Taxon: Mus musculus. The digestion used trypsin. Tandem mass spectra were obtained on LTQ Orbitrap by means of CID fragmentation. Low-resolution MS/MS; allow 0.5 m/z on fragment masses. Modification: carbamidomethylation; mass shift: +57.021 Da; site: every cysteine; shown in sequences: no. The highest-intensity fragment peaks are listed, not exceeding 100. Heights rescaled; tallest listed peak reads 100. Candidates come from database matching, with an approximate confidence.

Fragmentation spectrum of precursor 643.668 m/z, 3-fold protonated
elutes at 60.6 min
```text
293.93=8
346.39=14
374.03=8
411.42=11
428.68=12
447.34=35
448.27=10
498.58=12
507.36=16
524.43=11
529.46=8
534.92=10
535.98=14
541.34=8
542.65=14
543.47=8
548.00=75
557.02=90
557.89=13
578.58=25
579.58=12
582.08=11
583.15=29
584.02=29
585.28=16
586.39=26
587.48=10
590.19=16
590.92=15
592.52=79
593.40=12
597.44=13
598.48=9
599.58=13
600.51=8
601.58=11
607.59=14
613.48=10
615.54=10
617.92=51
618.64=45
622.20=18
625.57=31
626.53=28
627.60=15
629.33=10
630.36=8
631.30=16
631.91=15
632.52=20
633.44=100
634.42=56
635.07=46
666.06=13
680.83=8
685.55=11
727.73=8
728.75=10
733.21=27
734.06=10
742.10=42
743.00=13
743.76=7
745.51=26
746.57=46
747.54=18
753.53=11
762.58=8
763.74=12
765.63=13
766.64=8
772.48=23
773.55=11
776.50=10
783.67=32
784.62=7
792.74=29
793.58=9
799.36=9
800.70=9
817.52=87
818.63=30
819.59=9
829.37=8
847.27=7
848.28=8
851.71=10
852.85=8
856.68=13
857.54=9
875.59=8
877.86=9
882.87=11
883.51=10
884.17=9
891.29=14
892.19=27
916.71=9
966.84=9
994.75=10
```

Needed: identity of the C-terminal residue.
It is lysine (K).

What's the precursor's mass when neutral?
By the relation M = (m/z − 1.00728) × 3, M is 1927.982 Da.

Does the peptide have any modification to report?
The answer is no.

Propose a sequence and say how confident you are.
IQHEFQETVALWTQAK, almost certain, 99%

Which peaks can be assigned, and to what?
{"346.39": "y3", "374.03": "y6++", "447.34": "y4", "448.27": "y4 isotope", "507.36": "b8++", "548.00": "b9-H2O++", "557.02": "b9++", "592.52": "b10++", "633.44": "y5", "742.10": "b12++", "746.57": "y6", "747.54": "y6 isotope", "783.67": "b13-H2O++ or b6", "792.74": "b13++", "817.52": "y7", "818.63": "y7 isotope", "856.68": "b14++", "892.19": "b15++", "916.71": "y8"}

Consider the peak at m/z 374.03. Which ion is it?
The peak at m/z 374.03 is the ion y6++, which here means the last 6 residues (LWTQAK), charge 2+.

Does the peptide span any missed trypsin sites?
No site was missed.

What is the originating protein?
Ectopic P granules protein 5 homolog (Epg5, Q80TA9), residues 1448 to 1463.

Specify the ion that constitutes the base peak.
The identity of the m/z 633.44 peak is y5: the last 5 residues (WTQAK), charge 1+.